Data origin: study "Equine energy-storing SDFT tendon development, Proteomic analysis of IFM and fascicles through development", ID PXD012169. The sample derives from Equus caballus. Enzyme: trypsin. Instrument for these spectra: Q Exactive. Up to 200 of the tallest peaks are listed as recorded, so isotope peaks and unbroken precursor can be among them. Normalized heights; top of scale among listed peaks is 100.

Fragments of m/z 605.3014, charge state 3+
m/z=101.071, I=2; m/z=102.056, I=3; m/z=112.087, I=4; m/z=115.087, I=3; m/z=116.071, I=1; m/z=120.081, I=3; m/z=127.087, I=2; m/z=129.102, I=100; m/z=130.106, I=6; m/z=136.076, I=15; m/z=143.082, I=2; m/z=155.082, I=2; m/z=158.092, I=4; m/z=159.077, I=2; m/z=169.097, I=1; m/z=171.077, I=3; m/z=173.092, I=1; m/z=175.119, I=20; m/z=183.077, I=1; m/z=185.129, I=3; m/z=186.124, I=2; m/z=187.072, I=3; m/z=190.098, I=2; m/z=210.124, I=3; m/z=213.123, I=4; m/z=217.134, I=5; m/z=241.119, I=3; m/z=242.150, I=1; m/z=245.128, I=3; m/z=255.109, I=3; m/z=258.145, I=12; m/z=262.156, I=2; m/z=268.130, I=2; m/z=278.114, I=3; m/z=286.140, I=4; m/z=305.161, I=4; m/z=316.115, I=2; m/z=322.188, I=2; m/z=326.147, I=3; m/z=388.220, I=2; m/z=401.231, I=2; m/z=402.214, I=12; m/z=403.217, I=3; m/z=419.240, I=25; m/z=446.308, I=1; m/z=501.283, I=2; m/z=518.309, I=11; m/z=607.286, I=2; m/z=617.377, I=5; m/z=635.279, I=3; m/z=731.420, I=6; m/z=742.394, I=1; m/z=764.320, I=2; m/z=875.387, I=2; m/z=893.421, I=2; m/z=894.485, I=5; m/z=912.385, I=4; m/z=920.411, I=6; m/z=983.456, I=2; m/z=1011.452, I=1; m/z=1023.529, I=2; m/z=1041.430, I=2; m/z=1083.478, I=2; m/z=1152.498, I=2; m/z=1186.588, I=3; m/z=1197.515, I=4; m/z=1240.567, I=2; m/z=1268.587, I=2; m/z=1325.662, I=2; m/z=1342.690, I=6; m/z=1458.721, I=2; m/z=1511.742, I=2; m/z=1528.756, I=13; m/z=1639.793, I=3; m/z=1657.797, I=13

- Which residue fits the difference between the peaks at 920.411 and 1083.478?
  Gap 163.067: tyrosine (Y), residue mass 163.063.

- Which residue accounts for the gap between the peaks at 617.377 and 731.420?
  The match is asparagine (N): gap 114.043, residue mass 114.043.

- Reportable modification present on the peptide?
  Yes; carbamidomethylation on the N-terminus.

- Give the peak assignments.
  102.056 (imm. E), 112.087 (imm. R-NH3), 120.081 (imm. F), 129.102 (a(1)), 130.106 (a(1) 13C), 136.076 (imm. Y), 158.092 (y(1)-NH3), 159.077 (int AD-CO), 175.119 (y(1)), 187.072 (int AD), 210.124 (y(3)++), 217.134 (int PF-CO), 245.128 (int PF), 258.145 (a(2)), 268.130 (b(2)-H2O), 278.114 (int YN), 286.140 (b(2)), 305.161 (y(2)-NH3), 316.115 (int EAD), 322.188 (y(2)), 401.231 (y(3)-H2O), 402.214 (y(3)-NH3), 403.217 (y(3)-NH3 13C), 419.240 (y(3)), 501.283 (y(4)-NH3), 518.309 (y(4)), 617.377 (y(5)), 731.420 (y(6)), 894.485 (y(7)), 920.411 (b(7)), 1023.529 (y(8)), 1083.478 (b(8)), 1186.588 (y(9)), 1197.515 (b(9)), 1325.662 (y(10)-NH3), 1342.690 (y(10)), 1528.756 (y(12)), 1657.797 (y(13))

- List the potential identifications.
  (+57.02)-VEADRYEYNVVPFR [0.90]